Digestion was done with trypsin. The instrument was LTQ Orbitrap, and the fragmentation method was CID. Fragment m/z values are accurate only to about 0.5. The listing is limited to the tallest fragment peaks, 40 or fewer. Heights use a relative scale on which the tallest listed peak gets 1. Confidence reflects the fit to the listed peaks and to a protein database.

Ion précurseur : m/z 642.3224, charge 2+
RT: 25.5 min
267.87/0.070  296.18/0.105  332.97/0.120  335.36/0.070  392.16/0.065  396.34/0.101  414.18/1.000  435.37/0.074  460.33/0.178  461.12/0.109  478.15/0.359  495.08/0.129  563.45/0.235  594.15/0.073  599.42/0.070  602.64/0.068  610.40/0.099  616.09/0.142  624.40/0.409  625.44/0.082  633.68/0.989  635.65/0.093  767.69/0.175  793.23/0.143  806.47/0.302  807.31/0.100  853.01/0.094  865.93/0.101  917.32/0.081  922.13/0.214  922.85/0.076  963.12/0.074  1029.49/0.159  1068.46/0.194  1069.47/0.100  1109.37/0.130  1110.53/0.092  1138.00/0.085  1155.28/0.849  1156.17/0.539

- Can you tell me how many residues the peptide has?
  The peptide has 10 residues.

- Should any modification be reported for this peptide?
  No, none.

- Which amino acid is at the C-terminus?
  R, that is, arginine.

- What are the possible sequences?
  {"KSFDENQIFR": "99%"}

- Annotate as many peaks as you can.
  a3	335.36
y3	435.37
b4-H2O	460.33
b4	478.15
y4	563.45
precursor-H2O²⁺	633.68
y6	806.47
y6 iso1	807.31
y8	1068.46
y8 iso1	1069.47
b9	1109.37
b9 iso1	1110.53
y9	1155.28
y9 iso1	1156.17

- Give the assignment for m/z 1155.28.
  m/z 1155.28, ion y9, the last 9 residues (SFDENQIFR), charge 1+.